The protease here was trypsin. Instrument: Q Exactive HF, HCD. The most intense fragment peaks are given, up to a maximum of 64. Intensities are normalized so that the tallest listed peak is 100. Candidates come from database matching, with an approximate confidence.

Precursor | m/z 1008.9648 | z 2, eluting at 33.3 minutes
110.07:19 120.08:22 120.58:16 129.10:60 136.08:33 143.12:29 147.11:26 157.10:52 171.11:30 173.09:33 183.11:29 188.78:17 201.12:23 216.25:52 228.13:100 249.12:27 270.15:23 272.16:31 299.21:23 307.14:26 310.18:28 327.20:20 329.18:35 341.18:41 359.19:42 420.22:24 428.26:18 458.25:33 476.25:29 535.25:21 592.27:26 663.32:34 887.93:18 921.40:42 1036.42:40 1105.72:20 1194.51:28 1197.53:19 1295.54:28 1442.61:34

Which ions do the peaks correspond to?
F immonium 120.08; a2 129.10; int. VA-CO 143.12; y1 147.11; b2 157.10; int. VA 171.11; int. VT-H2O 183.11; int. VT 201.12; b3 228.13; int. TF 249.12; int. AVT 272.16; a4 299.21; y2 307.14; b4 327.20; y3 420.22; y4 535.25; y5 592.27; y6 663.32; y9 921.40; y10 1036.42; y12 1194.51; y13 1295.54; y14 1442.61

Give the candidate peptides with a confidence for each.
{"GVAVTFFTSADSGNAGDLC[Carbamidomethyl]K": 0.90}

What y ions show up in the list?
y1, y2, y3, y4, y5, y6, y9, y10, y12, y13 and y14.

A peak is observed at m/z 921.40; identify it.
The annotation at m/z 921.40 is y9, which stands for the last 9 residues (SGNAGDLCK), charge 1+.